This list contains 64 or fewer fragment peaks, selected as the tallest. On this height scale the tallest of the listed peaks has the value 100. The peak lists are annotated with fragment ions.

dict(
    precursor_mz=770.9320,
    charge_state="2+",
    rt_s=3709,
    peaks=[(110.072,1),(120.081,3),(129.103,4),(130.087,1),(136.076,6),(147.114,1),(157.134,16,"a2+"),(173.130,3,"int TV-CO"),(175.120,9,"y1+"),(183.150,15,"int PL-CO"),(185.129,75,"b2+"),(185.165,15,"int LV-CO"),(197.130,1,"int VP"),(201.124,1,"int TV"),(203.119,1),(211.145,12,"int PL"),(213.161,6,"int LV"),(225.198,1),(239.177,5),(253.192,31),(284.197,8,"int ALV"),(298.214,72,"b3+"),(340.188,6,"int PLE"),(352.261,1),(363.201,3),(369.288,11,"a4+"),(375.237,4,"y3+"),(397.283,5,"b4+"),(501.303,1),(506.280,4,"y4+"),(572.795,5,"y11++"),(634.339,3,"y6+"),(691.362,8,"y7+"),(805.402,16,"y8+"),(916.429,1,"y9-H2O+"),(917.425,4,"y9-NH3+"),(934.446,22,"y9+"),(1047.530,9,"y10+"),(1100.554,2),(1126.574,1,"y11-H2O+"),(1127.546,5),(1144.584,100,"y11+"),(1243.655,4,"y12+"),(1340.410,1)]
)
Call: IALVPLENGGAMTVR
Probability: 0.99
Runners-up: none
PTMs: none
Formula: C67H117N19O20S
Theoretical neutral mass: 1539.8443 Da
Matched intensity: 86%
Bonds covered: 11 of 14
Taxon: Homo sapiens

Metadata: Source species: Homo sapiens. Note that fragmentation was by HCD.